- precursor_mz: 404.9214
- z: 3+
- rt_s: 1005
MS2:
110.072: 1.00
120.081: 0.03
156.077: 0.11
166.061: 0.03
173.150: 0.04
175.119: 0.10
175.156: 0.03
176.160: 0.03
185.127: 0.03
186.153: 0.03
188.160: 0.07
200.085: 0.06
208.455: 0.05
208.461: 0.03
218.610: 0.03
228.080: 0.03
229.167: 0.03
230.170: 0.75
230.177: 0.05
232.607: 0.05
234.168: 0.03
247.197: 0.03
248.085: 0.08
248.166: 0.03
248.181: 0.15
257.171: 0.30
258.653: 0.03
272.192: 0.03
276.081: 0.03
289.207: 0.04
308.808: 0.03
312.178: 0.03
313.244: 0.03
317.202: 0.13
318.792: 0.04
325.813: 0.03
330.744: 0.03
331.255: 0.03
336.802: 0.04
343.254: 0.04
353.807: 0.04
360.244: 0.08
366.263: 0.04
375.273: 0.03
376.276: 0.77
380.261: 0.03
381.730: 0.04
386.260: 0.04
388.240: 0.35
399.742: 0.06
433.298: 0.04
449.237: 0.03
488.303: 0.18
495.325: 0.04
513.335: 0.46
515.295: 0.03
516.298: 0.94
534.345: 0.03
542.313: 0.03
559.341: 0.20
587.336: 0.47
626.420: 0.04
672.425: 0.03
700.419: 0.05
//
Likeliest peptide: (+229.16)-SAQAIHK(+229.16)
Probability: 0.99
Formula: C48[13C]8H95N13[15N]2O14 | Precursor error: +2.6 ppm | Matched intensity: 76% | Protein match: DDB1- and CUL4-associated factor 1 (DCAF1, Q9Y4B6) | Position in protein: 1248-1254 | Taxon: Homo sapiens
Identified fragments:
* 110.072 = immonium H
* 185.127 = int(AI)
* 230.170 = tag ion
* 257.171 = y2++
* 289.207 = a1+
* 317.202 = b1+
* 360.244 = a2+
* 376.276 = y1+
* 388.240 = b2+
* 488.303 = a3+
* 495.325 = y2-H2O+
* 513.335 = y2+
* 516.298 = b3+
* 559.341 = a4+
* 587.336 = b4+
* 626.420 = y3+
* 672.425 = a5+
* 700.419 = b5+

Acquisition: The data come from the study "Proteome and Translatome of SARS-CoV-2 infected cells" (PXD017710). The sample was sourced from Homo sapiens. Conditions of this sample: run type: fraction series; material: cells; fraction: 8. The proteins underwent trypsin digestion. Mass spectrometer: Q Exactive HF. Fragmentation method: HCD.